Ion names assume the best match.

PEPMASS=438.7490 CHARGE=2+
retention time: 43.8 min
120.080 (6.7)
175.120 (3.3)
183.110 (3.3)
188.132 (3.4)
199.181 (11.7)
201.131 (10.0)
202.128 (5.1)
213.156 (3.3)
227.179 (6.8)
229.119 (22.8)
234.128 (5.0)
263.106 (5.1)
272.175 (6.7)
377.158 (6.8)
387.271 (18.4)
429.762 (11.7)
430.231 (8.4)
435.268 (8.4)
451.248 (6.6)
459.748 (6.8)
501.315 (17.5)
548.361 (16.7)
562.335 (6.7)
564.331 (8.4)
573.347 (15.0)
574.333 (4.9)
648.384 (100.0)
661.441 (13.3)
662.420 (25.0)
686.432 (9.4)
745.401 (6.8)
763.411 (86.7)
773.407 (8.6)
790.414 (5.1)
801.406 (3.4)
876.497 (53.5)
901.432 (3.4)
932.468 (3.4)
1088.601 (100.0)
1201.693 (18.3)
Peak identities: 175.120 = y1 +R | 387.271 = y3 +LV | 501.315 = y4 +N | 648.384 = y5 +F | 763.411 = y6 +D | 229.119 = b2 +LD | 745.401 = y6-H2O | 876.497 = parent | 263.106 = DF internal | 120.080 = immonium F
Interpretation: LDFNLVR 0.99
PTMs: none; Formula: C40H65N11O11; Error: -3.5 ppm; Matched intensity: 48%; Backbone bonds with an ion: 5 of 6; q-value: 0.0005

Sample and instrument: The protease here was trypsin.